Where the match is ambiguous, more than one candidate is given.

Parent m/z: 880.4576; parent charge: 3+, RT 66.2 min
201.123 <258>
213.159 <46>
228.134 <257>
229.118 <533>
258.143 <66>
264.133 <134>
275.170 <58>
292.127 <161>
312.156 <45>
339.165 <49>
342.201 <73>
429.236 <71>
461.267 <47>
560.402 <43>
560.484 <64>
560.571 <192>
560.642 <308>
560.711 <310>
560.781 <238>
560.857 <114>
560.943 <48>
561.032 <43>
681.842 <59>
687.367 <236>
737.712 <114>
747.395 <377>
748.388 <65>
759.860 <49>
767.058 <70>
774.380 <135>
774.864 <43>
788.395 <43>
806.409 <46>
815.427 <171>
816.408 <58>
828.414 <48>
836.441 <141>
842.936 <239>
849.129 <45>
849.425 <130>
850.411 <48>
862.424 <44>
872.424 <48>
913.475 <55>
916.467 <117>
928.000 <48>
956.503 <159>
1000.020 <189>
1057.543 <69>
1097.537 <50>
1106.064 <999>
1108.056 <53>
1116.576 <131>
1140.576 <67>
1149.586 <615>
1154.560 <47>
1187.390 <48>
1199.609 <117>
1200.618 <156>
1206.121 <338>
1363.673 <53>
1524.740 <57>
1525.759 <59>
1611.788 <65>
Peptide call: VQ(deam)ISPDSGGLPERSVSLTGAPESVQK
Certainty: almost certain, 99%
Mods: deamidation on Q2
Explained intensity: 54%
Species: Homo sapiens
Fragment assignments: 201.123: a(2); 228.134: VQ internal; 229.118: b(2); 258.143: y(2)-17; 275.170: y(2); 342.201: b(3); 429.236: b(4); 461.267: y(4); 687.367: y(6); 815.427: y(8); 842.936: y(16)(2+); 916.467: y(9); 928.000: y(18)(2+); 956.503: y(19)(2+); 1000.020: y(20)(2+); 1057.543: y(21)(2+); 1097.537: y(22)-17(2+); 1106.064: y(22)(2+); 1116.576: y(11); 1140.576: y(23)-18(2+); 1149.586: y(23)(2+); 1206.121: y(24)(2+)

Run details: The sample derives from Homo sapiens. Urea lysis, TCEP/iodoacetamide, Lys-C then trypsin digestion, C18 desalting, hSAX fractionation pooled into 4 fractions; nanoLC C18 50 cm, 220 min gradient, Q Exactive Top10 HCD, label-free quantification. Experimental condition: strain: NB4; material: cells; medium: RPMI-1640; method: label-free nanoLC-MS/MS, Q Exactive, Top10 HCD. The protease used was trypsin. Fragmentation was carried out by HCD.